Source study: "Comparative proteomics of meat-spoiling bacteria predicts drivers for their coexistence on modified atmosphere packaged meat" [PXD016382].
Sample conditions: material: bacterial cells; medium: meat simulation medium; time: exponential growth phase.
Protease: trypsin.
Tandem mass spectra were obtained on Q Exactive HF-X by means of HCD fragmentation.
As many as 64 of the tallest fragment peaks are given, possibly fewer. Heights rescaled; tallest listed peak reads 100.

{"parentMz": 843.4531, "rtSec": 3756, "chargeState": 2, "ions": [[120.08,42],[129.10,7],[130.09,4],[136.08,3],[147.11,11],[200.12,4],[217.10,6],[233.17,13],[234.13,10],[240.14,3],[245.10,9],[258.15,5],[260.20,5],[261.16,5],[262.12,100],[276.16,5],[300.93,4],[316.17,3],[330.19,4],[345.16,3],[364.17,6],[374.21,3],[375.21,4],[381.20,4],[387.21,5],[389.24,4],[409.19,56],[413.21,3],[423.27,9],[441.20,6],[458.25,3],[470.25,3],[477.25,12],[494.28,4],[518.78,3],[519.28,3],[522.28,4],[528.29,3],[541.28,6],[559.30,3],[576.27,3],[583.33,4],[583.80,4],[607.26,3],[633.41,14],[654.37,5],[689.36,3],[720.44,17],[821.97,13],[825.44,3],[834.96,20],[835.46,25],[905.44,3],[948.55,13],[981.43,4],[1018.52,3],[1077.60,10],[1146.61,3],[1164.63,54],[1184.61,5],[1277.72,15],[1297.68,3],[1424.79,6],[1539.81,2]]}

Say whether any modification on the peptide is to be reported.
Negative.

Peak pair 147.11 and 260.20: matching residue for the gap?
Between the peaks lies a gap of 113.09, matching leucine or isoleucine (L/I), for which the residue mass is 113.08.

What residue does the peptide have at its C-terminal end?
K, that is, lysine.

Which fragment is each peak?
147.11 is y1 +K, 260.20 is y2 +L, 423.27 is y3 +Y, 633.41 is y5 +PL, 720.44 is y6 +S, 835.46 is y7 +D, 948.55 is y8 +I, 1077.60 is y9 +E, 1164.63 is y10 +S, 1277.72 is y11 +I, 1424.79 is y12 +F, 262.12 is b2 +FN, 409.19 is b3 +F, 522.28 is b4 +I, 129.10 is y1-H2O, 130.09 is y1-NH3, 245.10 is b2-NH3, 234.13 is a2, 381.20 is a3, 494.28 is a4, 233.17 is int. FI-CO, 261.16 is int. FI, 374.21 is int. PLY, 413.21 is int. IDSP, 120.08 is imm(F), 136.08 is imm(Y)

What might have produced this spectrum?
1) FNFISEIDSPLYLK (0.99)

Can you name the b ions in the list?
b2, b3 and b4.

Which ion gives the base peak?
Peak at m/z 262.12, assigned b2: the first 2 residues (FN), charge 1+.

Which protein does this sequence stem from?
GNAT family N-acetyltransferase (RAK27_01375, A0AAW9JYM9, Carnobacterium maltaromaticum), residues 294 to 307.